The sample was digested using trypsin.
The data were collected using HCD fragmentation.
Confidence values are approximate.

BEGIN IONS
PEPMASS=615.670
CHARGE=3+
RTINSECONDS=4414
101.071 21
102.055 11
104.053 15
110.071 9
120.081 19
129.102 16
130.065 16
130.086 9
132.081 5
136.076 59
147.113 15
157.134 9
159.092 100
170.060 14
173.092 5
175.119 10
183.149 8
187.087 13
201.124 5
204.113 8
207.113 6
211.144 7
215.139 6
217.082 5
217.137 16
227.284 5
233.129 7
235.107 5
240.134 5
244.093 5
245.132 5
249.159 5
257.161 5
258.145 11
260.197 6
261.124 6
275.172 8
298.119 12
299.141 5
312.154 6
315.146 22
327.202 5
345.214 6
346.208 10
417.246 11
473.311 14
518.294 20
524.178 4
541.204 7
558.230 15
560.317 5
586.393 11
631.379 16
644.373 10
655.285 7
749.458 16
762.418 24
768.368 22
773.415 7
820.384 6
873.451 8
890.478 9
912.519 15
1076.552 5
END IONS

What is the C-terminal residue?
Lysine, written K.

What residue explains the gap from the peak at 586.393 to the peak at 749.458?
The distance between the peaks is 163.065, which fits the residue mass of tyrosine (Y), 163.063.

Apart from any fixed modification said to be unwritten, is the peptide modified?
No modification to report.

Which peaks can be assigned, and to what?
147.113: y1+; 260.197: y2+; 473.311: y5+; 586.393: y6+; 749.458: y7+; 912.519: y8+; 235.107: b2+; 820.384: b8+; 129.102: y1-H2O+; 130.086: y1-NH3+; 207.113: a2+; 240.134: internal GLS-H2O; 258.145: internal GLS; 327.202: internal IGGV; 101.071: imm(Q); 102.055: imm(E); 136.076: imm(Y)

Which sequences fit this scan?
  YAGLSEQALYYIGGVIK, probability 90%
Probable co-eluting peptide: WQQDPLWQMLTAAQK/3 at m/z 615.31, with 275.172: y2+; 315.146: b2+; 346.208: y3+; 417.246: y4+; 518.294: y5+; 558.230: b4+; 631.379: y6+; 655.285: b5+; 762.418: y7+; 768.368: b6+; 890.478: y8+; 1076.552: y9+